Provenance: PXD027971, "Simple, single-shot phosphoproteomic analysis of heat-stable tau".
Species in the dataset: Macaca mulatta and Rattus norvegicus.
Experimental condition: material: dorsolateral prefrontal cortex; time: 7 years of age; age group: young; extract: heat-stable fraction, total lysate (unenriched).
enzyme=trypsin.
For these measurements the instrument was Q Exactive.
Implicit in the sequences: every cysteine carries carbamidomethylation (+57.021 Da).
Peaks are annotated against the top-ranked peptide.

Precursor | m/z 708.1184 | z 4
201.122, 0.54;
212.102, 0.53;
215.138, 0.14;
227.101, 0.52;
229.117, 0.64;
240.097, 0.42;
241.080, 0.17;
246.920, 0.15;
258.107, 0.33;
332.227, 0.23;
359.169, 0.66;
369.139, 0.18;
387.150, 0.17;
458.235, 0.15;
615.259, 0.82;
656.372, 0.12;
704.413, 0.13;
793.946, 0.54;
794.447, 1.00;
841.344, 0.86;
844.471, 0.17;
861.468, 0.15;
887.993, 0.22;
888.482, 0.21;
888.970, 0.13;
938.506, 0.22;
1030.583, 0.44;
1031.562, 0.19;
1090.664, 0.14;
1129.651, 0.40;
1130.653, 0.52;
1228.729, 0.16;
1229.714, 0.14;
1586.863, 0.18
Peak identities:
201.122  a2
212.102  internal PN
215.138  internal LT
227.101  internal EP
229.117  b2
240.097  internal EQ-18
258.107  internal EQ
332.227  y3
359.169  internal PNF
369.139  internal EEQ-18
387.150  internal EEQ
458.235  internal PNFV
615.259  b5
793.946  y14^2
794.447  y14^2 M+1
844.471  y15^2
887.993  y16^2
938.506  y17^2
1030.583  y9
1129.651  y10
1130.653  y10 M+1
1228.729  y11
Proposed peptides:
* VEEQEPELTSTPNFVVEVIKNDGKK | very likely
Modifications: none | Elemental formula: C124H201N31O44 | Theoretical neutral mass: 2828.4444 Da | Cleavages seen: 10 of 24 | Order not shown by the fragments: V1-E2, E3-E5, P6-L8, P12-F14, E17-D22, G23-K25